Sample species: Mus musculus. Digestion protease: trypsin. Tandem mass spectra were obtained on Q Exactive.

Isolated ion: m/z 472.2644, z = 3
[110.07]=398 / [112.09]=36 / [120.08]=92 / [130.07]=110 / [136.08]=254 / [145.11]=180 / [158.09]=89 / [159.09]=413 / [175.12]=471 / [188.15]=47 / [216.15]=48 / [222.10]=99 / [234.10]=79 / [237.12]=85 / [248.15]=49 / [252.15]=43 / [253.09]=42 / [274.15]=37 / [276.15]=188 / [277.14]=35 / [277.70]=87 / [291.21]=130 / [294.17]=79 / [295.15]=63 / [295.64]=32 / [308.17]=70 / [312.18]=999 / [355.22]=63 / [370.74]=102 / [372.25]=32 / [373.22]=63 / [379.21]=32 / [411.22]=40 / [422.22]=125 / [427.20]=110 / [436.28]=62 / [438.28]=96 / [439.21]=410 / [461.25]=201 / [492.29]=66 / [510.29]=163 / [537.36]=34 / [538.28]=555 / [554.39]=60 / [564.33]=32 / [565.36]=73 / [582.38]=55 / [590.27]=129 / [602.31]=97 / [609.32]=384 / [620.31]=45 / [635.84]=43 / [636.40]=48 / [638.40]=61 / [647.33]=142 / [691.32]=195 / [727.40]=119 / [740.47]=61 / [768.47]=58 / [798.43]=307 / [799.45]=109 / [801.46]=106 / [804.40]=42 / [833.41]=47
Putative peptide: (itraq4)-ARPIWWGTQR (prob. 99%)
Modifications: an iTRAQ 4-plex tag on the N-terminus
Calculated mass: 1413.7751 Da
Precursor mass error: -2.7 ppm
Bonds covered: 6 of 9
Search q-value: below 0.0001
Order not shown by the fragments: P3-I4, G7-Q9
Fragment annotation: immonium R-NH3 (112.09) | cleaved tag (145.11) | y(1)-NH3 (158.09) | immonium W (159.09) | y(1) (175.12) | a(1) (188.15) | b(1) (216.15) | b(2)-NH3 (355.22) | b(2) (372.25) | y(4) (461.25) | a(4) (554.39) | b(4)-NH3 (565.36) | b(4) (582.38) | y(5) (647.33) | a(5) (740.47) | b(5) (768.47) | y(6) (833.41)